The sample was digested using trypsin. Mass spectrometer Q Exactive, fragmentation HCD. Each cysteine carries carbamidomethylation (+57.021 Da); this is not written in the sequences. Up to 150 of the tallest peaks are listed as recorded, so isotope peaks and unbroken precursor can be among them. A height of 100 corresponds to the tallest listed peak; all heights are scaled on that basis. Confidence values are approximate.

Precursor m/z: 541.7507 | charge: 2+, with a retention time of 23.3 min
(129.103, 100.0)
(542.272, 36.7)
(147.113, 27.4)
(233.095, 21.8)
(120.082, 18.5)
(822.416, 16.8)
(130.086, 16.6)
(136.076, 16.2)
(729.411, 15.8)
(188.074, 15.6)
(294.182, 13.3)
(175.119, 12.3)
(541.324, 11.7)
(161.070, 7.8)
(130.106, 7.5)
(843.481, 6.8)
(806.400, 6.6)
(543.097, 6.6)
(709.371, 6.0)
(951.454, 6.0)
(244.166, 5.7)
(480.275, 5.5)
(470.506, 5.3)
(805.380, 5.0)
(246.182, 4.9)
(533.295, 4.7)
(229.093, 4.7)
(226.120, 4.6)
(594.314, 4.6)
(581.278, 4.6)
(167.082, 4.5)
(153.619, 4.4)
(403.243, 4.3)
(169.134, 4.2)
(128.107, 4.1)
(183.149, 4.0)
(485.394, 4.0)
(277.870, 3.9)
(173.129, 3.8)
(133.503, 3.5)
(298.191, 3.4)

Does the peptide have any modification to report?
No, nothing to report.

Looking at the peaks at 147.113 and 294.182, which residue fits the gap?
Observed 147.069, residue mass 147.068, matched to phenylalanine (F).

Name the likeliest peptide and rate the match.
- MENNNSVFK: 0.99

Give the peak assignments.
  120.082 immonium F
  129.103 y1-H2O
  130.086 y1-NH3
  130.106 y1-H2O M+1
  147.113 y1
  233.095 a2
  294.182 y2
  480.275 y4
  594.314 y5
  805.380 y7-NH3
  822.416 y7
  951.454 y8

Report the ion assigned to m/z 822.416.
m/z: 822.416 | Ion: y7 | Description: the last 7 residues (NNNSVFK), charge 1+

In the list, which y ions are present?
y1, y2, y4, y5, y7 and y8.